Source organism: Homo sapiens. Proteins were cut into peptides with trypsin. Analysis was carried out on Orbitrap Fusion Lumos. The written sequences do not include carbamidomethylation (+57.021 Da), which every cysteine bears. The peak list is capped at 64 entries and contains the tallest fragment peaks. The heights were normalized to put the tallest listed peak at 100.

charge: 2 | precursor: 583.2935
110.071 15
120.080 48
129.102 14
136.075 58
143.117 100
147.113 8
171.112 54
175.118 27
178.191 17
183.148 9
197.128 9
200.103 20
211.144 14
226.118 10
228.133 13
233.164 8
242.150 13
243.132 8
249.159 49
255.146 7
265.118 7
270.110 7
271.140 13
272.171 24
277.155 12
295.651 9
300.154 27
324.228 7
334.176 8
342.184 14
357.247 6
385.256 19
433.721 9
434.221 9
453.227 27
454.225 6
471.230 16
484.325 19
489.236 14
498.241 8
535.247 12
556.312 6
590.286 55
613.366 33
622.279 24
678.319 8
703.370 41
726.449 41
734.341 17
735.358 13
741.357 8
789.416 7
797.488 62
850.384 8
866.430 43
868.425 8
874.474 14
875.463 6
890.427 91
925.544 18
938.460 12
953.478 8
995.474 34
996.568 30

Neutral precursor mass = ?
From (m/z − 1.00728) × 2 we get 1164.572 Da.

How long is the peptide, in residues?
Residue count: 9.

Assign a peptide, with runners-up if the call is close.
GLEYLHFMR (99%)

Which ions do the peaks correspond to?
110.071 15 Imm-H
120.080 48 Imm-F
129.102 14 ?
136.075 58 Imm-Y
143.117 100 a2
147.113 8 ?
171.112 54 b2
175.118 27 y1
178.191 17 ?
183.148 9 ?
197.128 9 ?
200.103 20 ?
211.144 14 ?
226.118 10 ?
228.133 13 ?
233.164 8 ?
242.150 13 ?
243.132 8 int(LE)
249.159 49 int(YL-CO)
255.146 7 ?
265.118 7 ?
270.110 7 ?
271.140 13 ?
272.171 24 ?
277.155 12 int(YL)
295.651 9 ?
300.154 27 b3
324.228 7 ?
334.176 8 ?
342.184 14 ?
357.247 6 ?
385.256 19 ?
433.721 9 y6²⁺
434.221 9 y6²⁺+i
453.227 27 y3
454.225 6 ?
471.230 16 ?
484.325 19 ?
489.236 14 y7-H2O²⁺
498.241 8 y7²⁺
535.247 12 ?
556.312 6 ?
590.286 55 y4
613.366 33 ?
622.279 24 ?
678.319 8 ?
703.370 41 y5
726.449 41 ?
734.341 17 ?
735.358 13 ?
741.357 8 ?
789.416 7 ?
797.488 62 ?
850.384 8 ?
866.430 43 y6
868.425 8 ?
874.474 14 ?
875.463 6 ?
890.427 91 ?
925.544 18 ?
938.460 12 ?
953.478 8 ?
995.474 34 y7
996.568 30 ?
Likely also present: AVAQALEVIPR, 2+, precursor 583.85. Ions: b3 242.15, y2 272.17, y3 385.26, y4 484.33, y5 613.37, y6 726.45, y7 797.49, y8 925.54